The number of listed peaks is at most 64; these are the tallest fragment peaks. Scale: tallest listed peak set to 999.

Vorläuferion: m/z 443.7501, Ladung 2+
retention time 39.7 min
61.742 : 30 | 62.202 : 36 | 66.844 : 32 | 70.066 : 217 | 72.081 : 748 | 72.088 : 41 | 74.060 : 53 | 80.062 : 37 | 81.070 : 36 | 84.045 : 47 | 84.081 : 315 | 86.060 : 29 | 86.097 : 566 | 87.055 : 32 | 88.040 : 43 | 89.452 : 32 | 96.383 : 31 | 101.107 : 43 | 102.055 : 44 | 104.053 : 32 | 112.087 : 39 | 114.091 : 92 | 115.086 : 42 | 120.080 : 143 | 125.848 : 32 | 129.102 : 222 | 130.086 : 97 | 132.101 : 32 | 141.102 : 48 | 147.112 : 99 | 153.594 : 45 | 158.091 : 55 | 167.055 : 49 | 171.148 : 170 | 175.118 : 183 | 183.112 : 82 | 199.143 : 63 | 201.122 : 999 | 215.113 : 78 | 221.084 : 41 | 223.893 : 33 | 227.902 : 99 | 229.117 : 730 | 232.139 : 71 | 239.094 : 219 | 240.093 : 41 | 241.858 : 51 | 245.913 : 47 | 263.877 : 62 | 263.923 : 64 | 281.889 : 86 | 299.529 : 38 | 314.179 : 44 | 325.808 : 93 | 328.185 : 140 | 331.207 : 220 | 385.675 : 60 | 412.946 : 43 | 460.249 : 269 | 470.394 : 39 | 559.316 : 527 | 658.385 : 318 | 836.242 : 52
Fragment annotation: 175.118 y1 +R; 232.139 y2 +G; 331.207 y3 +V; 460.249 y4 +E; 559.316 y5 +V; 658.385 y6 +V; 229.117 b2 +DL; 328.185 b3 +V; 158.091 y1-NH3; 215.113 y2-NH3; 314.179 y3-NH3; 88.040 a1; 201.122 a2; 171.148 int. VV-CO; 199.143 int. VV; 72.081 Imm-V; 84.045 Imm-E-H2O; 86.097 Imm-L/I; 102.055 Imm-E; 112.087 Imm-R-NH3
Leading candidate: DLVVEVGR 99%
PTMs: none | Molecular formula: C38H67N11O13 | Theoretical neutral mass: 885.4920 Da | Intensity explained: 64% | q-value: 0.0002 | From protein: Peptidase M48 domain-containing protein (NITMOv2_1069, A0A0K2G986) | Location: 301-308 | Protein's organism: Nitrospira moscoviensis | Precursor neutral mass: 885.486 Da | Order not fixed by the main ion series: D1-L2

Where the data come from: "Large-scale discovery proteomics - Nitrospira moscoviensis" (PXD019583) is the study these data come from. The sample was taken from Nitrospira moscoviensis. Sample details: run type: fraction series; strain: M-1; genome: NZ_CP011801.1; material: cells; medium: NOB mineral salts medium with nitrite; setting: membrane bioreactor, steady state; extract: soluble protein fraction, high pH reversed-phase fractionated; fraction: high pH fraction 2. The sample was digested using trypsin. Instrument for these spectra: Q Exactive.